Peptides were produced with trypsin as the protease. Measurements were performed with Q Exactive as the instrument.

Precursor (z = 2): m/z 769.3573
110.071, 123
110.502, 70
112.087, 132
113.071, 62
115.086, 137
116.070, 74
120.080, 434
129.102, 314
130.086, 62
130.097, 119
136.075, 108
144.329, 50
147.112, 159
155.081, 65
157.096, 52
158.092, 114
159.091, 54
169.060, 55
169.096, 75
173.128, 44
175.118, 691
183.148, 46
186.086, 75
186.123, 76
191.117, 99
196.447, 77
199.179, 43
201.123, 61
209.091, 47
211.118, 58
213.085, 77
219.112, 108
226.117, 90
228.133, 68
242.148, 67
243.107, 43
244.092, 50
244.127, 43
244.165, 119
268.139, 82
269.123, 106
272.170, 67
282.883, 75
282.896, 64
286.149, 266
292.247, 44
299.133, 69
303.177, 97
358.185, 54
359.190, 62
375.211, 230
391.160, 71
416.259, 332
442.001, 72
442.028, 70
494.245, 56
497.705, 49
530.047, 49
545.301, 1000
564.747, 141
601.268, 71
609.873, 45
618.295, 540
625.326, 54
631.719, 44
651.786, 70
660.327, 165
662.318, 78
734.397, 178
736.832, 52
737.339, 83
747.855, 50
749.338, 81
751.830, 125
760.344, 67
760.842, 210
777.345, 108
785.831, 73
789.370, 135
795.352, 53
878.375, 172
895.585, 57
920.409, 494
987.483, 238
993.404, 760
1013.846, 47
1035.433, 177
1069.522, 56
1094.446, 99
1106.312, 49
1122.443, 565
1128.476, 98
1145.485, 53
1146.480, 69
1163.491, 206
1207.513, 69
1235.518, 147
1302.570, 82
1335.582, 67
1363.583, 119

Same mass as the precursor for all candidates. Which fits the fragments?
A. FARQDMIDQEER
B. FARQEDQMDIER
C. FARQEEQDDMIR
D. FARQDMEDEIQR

D; FARQDMEDEIQR. Tally of matched b and y ions: 10 for A, 6 for B, 7 for C and 18 for D.

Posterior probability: 0.99
Assignments: 175.12 y1, 303.18 y2, 416.26 y3, 545.30 y4, 660.33 y5, 789.37 y6, 920.41 y7, 1035.43 y8, 1163.49 y9, 219.11 b2, 375.21 b3, 618.30 b5, 749.34 b6, 878.38 b7, 993.40 b8, 1122.44 b9, 1235.52 b10, 1363.58 b11, 158.09 y1-NH3, 286.15 y2-NH3, 1145.49 y9-H2O, 1302.57 y10-NH3, 651.79 y10-NH3²⁺, 358.19 b3-NH3, 601.27 b5-NH3, 191.12 a2, 1094.45 a9, 760.34 precursor-H2O²⁺, 760.84 precursor-NH3²⁺, 242.15 IQ internal, 244.09 QD internal, 112.09 imm. R-NH3, 120.08 imm. F, 1146.48 y9-H2O M+1